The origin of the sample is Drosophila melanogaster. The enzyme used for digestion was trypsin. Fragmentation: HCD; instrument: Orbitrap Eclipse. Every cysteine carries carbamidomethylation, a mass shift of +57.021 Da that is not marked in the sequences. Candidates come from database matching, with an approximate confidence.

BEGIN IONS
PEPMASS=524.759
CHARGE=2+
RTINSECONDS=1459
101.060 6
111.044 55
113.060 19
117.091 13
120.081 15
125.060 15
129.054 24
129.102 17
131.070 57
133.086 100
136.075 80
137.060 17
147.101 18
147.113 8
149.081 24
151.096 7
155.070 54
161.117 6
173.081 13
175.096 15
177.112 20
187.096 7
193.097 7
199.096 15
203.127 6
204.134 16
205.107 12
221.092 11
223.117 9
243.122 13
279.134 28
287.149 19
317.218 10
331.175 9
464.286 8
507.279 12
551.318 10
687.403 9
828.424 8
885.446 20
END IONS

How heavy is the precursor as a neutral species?
Computed: 1047.503 Da. Method: (m/z − 1.00728) × 2.

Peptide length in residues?
It contains 9 residues.

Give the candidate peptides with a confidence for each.
YGNYSFLGK 99%

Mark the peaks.
- imm F, 120.081
- y1-H2O, 129.102
- imm Y, 136.075
- y1, 147.113
- a2, 193.097
- y2, 204.134
- b2, 221.092
- y3, 317.218
- y4, 464.286
- y5, 551.318
- y7, 828.424
- y8, 885.446